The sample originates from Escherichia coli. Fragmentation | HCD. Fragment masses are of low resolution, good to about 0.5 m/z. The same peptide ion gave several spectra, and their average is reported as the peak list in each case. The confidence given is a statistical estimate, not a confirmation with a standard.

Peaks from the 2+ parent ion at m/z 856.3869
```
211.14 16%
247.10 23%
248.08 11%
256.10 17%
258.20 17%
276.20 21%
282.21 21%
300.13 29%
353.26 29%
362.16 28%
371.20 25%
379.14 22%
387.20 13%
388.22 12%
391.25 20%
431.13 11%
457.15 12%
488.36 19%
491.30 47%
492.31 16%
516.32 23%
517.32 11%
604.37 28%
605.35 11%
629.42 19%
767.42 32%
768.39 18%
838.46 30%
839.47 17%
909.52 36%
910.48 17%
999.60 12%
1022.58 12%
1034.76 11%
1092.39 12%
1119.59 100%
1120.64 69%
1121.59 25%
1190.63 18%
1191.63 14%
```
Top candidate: MDDC[Carbamidomethyl]APIAAYISQEK (99%)
Mods: carbamidomethylation on C4
Share of listed intensity explained: 61%
Cleavages seen: 11 of 14
Protein match: Protein GlcG (glcG, P0AEQ1)
Protein positions: 47-61
Organism: Escherichia coli
Residues whose order the peaks leave open: M1-D2, S12-Q13, E14-K15
Fragment assignments: 247.10: b2; 258.20: y2-H2O; 276.20: y2; 362.16: b3; 387.20: y3-NH3; 491.30: y4; 492.31: y4 iso1; 604.37: y5; 605.35: y5 iso1; 767.42: y6; 768.39: y6 iso1; 838.46: y7; 839.47: y7 iso1; 909.52: y8; 910.48: y8 iso1; 1022.58: y9; 1119.59: y10; 1120.64: y10 iso1; 1190.63: y11; 1191.63: y11 iso1